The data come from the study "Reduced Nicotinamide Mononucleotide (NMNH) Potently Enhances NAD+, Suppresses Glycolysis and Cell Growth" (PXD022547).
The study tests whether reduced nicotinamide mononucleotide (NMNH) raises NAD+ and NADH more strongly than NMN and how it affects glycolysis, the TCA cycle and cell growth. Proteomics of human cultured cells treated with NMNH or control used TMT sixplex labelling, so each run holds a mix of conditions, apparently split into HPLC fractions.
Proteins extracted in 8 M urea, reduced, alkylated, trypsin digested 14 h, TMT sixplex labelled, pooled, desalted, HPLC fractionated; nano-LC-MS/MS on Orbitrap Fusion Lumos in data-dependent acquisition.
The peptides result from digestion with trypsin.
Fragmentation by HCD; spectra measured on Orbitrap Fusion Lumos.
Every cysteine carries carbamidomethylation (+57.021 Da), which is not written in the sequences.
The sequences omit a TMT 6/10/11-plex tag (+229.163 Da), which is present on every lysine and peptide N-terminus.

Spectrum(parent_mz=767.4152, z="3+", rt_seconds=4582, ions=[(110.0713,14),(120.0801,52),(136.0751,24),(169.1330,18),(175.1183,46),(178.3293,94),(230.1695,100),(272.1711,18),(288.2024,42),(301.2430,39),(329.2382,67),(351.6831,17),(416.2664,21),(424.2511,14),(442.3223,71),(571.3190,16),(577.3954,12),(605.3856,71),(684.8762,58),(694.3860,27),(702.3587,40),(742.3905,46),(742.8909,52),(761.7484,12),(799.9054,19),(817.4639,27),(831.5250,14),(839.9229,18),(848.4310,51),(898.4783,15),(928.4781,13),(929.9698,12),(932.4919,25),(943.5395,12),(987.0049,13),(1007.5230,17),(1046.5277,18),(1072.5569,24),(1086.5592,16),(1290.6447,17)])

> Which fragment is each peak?
230.1695 intact tag, 442.3223 b2, 605.3856 b3, 329.2382 b1, 684.8762 y9^2, 120.0801 immonium F, 742.8909 y10^2 13C, 848.4310 y12^2, 175.1183 y1, 742.3905 y10^2, 288.2024 y2, 301.2430 a1, 817.4639 b5, 932.4919 b6, 136.0751 immonium Y, 416.2664 y5^2, 799.9054 y11^2, 1046.5277 b7, 839.9229 y12-NH3^2, 831.5250 y5, 929.9698 y13^2, 943.5395 y6-NH3, 577.3954 a3

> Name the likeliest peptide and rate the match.
1) VLYPN[Deamidated]DNFFEGKELR 0.99

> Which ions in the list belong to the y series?
y1, y2, y5, y9, y10, y11, y12 and y13.